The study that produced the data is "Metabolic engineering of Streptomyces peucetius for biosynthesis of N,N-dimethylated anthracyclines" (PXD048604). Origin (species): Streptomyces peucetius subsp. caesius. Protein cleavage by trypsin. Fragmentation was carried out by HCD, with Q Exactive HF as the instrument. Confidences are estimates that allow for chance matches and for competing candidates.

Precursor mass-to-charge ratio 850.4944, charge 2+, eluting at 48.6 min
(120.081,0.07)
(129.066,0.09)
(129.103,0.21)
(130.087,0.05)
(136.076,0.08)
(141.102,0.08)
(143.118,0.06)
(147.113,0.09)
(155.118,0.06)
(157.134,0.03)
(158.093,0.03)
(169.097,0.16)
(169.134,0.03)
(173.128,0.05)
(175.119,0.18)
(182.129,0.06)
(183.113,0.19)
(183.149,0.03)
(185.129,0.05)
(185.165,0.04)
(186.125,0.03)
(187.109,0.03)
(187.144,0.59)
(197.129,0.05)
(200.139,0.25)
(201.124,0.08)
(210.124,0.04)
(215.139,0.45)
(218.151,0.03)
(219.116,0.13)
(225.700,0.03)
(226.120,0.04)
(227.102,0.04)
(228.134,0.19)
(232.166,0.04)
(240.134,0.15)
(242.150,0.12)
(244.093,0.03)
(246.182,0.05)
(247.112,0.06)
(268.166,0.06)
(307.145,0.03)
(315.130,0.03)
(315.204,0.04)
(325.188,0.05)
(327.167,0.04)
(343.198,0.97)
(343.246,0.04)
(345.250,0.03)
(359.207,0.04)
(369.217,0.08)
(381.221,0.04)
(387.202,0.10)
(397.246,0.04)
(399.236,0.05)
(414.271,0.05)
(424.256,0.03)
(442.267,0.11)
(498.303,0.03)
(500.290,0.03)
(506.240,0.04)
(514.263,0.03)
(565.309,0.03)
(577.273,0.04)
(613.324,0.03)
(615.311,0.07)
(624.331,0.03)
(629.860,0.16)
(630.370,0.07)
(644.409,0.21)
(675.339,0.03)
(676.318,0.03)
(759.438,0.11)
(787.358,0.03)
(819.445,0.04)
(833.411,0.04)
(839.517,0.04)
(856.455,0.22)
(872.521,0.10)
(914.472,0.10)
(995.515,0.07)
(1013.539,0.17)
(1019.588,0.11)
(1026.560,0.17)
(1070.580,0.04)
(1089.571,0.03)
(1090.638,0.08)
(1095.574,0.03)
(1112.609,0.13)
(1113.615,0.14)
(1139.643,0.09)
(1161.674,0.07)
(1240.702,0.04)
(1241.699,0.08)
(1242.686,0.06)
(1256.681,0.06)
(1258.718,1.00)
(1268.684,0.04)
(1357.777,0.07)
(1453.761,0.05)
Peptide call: TLQVPAAFIDGNKVVK - confident, 99%
Elemental formula: C78H130N20O22 | Theoretical neutral mass: 1698.9669 Da | Precursor mass error: +4.3 ppm | Bonds covered: 11 of 15 | Observed mass: 1698.974 Da
Peak annotations:
147.11: y1
246.18: y2
345.25: y3
644.41: y6
759.44: y7
872.52: y8
1019.59: y9
1161.67: y11
1258.72: y12
629.86: y12++
1357.78: y13
215.14: b2
343.20: b3
442.27: b4
129.10: y1-H2O
130.09: y1-NH3
1240.70: y12-H2O
1241.70: y12-NH3
197.13: b2-H2O
325.19: b3-H2O
424.26: b4-H2O
187.14: a2
315.20: a3
414.27: a4
141.10: int PA-CO
169.10: int PA
200.14: int QV-CO
228.13: int QV
240.13: int PAA
242.15: int LQ
268.17: int VPA
387.20: int PAAF
399.24: int GNKV
500.29: int PAAFI
615.31: int PAAFID
120.08: imm F